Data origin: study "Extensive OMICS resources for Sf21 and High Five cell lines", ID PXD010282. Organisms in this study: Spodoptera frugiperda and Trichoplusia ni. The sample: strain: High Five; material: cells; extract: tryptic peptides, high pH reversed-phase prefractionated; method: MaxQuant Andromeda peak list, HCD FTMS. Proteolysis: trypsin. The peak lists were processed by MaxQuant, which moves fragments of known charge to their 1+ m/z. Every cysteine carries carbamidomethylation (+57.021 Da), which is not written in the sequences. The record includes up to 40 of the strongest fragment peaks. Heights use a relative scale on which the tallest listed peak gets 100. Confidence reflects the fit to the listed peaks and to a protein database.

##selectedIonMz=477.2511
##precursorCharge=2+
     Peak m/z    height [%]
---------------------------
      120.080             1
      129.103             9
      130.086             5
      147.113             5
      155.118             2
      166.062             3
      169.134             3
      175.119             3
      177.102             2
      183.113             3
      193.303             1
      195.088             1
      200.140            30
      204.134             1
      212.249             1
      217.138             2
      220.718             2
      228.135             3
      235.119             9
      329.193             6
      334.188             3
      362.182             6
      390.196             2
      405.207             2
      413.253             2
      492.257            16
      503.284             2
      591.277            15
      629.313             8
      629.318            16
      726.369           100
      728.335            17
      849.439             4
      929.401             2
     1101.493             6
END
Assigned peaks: y1 175.119, a2 200.140, b2 228.135, PH internal 235.119, y3 329.193, b7(2+) 390.196, y4 492.257, y5 629.313, y6 726.369
Interpretation: NLPHYGPR - 95%
Molecular formula: C43H64N14O11
Monoisotopic mass: 952.4879 Da
Precursor mass error: -0.3 ppm
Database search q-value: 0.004
Observed mass: 952.488 Da
Residues the ladder does not order: N1-L2, G6-P7